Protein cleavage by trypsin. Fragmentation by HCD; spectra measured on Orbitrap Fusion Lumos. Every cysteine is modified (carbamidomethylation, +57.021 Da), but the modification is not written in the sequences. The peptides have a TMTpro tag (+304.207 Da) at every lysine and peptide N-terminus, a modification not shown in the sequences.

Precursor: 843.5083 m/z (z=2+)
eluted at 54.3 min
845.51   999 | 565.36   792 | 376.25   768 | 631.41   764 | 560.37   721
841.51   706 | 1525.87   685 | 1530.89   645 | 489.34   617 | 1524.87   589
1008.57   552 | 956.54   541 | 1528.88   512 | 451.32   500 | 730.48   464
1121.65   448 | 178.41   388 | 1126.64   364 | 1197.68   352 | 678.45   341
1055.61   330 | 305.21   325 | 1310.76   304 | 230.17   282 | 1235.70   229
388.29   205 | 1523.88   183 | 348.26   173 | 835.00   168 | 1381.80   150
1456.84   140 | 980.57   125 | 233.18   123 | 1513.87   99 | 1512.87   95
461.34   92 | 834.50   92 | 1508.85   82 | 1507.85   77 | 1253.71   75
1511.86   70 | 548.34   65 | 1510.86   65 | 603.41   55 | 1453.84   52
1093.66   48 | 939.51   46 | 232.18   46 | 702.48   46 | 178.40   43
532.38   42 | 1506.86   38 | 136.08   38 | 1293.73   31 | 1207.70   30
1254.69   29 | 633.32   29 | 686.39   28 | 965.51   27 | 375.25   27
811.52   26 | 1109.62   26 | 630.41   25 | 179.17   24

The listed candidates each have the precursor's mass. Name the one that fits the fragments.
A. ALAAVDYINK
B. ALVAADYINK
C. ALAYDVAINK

Choice A (ALAAVDYINK). Matched ions (b and y): 18 for A, 14 for B and 12 for C.

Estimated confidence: near certain, 99%
What each peak is:
Imm-Y 136.08
tag ion 305.21
a1 348.26
b1 376.25
y1 451.32
a2 461.34
b2 489.34
a3 532.38
y2-NH3 548.34
b3 560.37
y2 565.36
a4 603.41
b4 631.41
y3 678.45
a5 702.48
b5 730.48
precursor-H2O++ 834.50
precursor-NH3++ 835.00
y4 841.51
b6 845.51
y5-NH3 939.51
y5 956.54
a7 980.57
b7 1008.57
y6 1055.61
a8 1093.66
y7-NH3 1109.62
b8 1121.65
y7 1126.64
y8 1197.68
a9 1207.70
b9 1235.70
y9-NH3 1293.73
y9 1310.76